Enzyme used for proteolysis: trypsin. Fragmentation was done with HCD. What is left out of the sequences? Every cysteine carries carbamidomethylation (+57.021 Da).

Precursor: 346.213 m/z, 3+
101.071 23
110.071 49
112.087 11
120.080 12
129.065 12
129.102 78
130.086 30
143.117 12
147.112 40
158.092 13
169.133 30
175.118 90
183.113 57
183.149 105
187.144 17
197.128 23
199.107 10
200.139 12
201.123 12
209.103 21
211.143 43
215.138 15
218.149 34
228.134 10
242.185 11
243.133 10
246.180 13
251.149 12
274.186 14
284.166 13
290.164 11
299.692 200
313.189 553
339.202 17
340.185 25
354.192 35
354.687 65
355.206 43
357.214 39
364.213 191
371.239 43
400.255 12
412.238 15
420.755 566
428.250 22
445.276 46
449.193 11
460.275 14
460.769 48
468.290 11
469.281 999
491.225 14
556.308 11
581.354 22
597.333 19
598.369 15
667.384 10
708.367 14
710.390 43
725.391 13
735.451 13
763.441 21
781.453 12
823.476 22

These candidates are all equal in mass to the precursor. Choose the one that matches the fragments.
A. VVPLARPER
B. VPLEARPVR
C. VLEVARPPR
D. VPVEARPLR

It is B, VPLEARPVR. How many b and y ions does each candidate match? 2 for A, 9 for B, 2 for C and 4 for D.

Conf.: high
Marked peaks: Imm-R-NH3 at 112.09 | y1-NH3 at 158.09 | a2 at 169.13 | y1 at 175.12 | int(PL-CO) at 183.15 | b2 at 197.13 | int(PL) at 211.14 | int(LE-CO) at 215.14 | int(LE) at 243.13 | y2 at 274.19 | y5++ at 299.69 | y8+++ at 313.19 | int(PLE) at 340.19 | y6-H2O++ at 355.21 | y6++ at 364.21 | y3 at 371.24 | y7-NH3++ at 412.24 | y7++ at 420.76 | y8-H2O++ at 460.28 | y8-NH3++ at 460.77 | y8++ at 469.28 | y5-NH3 at 581.35 | y6-NH3 at 710.39 | a7 at 735.45 | b7 at 763.44 | y7-NH3 at 823.48